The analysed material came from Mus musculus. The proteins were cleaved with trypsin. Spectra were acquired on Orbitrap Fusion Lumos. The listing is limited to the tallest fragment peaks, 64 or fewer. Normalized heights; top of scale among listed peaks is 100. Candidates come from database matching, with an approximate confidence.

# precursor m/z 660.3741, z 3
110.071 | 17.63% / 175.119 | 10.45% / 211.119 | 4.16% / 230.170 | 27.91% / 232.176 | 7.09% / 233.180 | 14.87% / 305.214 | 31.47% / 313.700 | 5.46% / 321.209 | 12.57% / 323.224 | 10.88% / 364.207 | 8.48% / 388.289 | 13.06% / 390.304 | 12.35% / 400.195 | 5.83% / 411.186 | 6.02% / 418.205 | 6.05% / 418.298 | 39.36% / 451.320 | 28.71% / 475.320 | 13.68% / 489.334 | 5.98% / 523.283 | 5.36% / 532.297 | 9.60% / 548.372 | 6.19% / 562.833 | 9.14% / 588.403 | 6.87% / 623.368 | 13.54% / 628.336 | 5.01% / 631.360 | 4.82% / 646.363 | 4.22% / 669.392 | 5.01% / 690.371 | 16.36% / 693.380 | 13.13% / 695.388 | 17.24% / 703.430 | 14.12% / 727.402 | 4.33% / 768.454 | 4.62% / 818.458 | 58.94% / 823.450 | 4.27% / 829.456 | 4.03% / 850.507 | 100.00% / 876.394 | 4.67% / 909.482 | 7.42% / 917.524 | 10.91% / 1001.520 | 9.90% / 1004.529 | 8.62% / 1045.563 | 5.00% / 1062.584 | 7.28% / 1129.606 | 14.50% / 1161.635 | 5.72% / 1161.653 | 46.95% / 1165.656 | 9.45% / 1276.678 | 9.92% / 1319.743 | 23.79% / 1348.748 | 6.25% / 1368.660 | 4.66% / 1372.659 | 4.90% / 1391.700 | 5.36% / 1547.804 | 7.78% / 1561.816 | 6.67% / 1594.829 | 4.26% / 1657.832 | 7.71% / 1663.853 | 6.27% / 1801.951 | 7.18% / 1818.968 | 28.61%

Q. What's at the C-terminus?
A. Lysine, symbol K.

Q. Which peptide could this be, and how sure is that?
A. (+304.21)-IGIDDVPDARGDK(+304.21) [high]

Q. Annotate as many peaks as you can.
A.
850.507: y5
818.458: b5
1161.653: y8
418.298: b1
305.214: cleaved tag
451.320: y1
1129.606: b8
703.430: b4
475.320: b2
623.368: y3
390.304: a1
917.524: b6
1276.678: y9
1062.584: y7
588.403: b3
1561.816: y12
400.195: internal DARG
523.283: y7-NH3 2+
1391.700: y10
1045.563: y7-NH3

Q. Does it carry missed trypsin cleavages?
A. Yes: after R10 (1 in all).